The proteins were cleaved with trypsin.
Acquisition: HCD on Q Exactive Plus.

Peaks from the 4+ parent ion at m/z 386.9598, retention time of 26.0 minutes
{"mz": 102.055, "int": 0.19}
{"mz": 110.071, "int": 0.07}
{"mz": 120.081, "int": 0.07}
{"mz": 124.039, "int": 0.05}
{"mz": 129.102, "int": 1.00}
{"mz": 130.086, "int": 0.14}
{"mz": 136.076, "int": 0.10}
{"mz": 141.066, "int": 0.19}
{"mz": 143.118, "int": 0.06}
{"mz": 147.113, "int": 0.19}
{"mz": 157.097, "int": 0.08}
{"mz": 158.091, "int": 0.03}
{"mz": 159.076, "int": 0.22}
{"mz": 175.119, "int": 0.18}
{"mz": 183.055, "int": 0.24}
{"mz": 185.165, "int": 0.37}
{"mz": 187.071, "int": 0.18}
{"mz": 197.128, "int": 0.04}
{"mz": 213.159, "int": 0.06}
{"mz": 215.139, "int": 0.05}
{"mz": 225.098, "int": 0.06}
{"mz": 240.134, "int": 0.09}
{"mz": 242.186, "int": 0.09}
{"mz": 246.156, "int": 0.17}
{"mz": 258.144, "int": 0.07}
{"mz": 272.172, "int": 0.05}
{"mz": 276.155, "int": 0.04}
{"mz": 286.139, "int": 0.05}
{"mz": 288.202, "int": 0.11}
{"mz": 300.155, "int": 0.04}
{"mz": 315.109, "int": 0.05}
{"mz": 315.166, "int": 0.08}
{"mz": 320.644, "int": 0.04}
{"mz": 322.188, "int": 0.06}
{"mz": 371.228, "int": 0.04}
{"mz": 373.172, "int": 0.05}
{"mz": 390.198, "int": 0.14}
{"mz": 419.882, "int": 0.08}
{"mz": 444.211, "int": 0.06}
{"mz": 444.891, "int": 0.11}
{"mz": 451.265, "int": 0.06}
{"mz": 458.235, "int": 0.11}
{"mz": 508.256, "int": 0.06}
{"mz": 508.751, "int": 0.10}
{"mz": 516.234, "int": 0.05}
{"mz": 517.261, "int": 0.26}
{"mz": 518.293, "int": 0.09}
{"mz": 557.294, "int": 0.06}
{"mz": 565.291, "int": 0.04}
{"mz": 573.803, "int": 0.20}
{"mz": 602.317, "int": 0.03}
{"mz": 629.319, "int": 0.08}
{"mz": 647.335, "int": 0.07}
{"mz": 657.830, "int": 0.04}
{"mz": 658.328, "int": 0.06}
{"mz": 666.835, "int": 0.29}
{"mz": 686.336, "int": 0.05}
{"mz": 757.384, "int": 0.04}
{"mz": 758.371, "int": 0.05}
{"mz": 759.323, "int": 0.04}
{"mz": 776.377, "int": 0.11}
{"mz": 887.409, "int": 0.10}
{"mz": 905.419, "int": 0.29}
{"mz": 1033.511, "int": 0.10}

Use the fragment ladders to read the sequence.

The precursor ion (m/z 386.9598, charge 4+) has a neutral mass of 1543.810 Da.

y series, C-terminal residue first, counted from water plus a proton (19.018):
y1 147.113: +128.095 = K
y2 276.155: +129.042 = E
y3 390.198: +114.043 = N
y4 518.293: +128.095 = K
y5 647.335: +129.042 = E
y6 776.377: +129.042 = E
y7 905.419: +129.042 = E
y8 1033.511: +128.092 = K
Subtracting the last y ion from MH+: 511.31 = an open gap

Partial sequence: [511.31 Da]KEEEKNEK.

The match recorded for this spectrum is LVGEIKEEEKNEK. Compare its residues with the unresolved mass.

The gap of 511.31 is LVGEI, calculated 511.301.
The whole peptide comes to 1543.809 Da, against 1543.810 measured.

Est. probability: 0.99
Matched peaks: y1-H2O = 129.102; a2 = 185.165; y11++ = 666.835; y7 = 905.419; y8++ = 517.261; internal GE-CO = 159.076; y9++ = 573.803; immonium E = 102.055; y1 = 147.113; internal GE = 187.071; y3 = 390.198; y1-NH3 = 130.086; y6 = 776.377; y11+++ = 444.891; y7-H2O = 887.409; y8-NH3++ = 508.751; y8 = 1033.511; y4 = 518.293; a3 = 242.186; internal VG = 157.097; y5-H2O = 629.319; y5-H2O++ = 315.166; y5 = 647.335; y2-H2O = 258.144; y8-H2O++ = 508.256; y11-H2O++ isotope = 658.328; b2 = 213.159; y7-H2O++ = 444.211; internal VGE = 286.139; y6-H2O = 758.371; y3-NH3 = 373.172; y11-H2O++ = 657.830; y2 = 276.155; y9-NH3++ = 565.291; internal GEI = 300.155; internal EIK = 371.228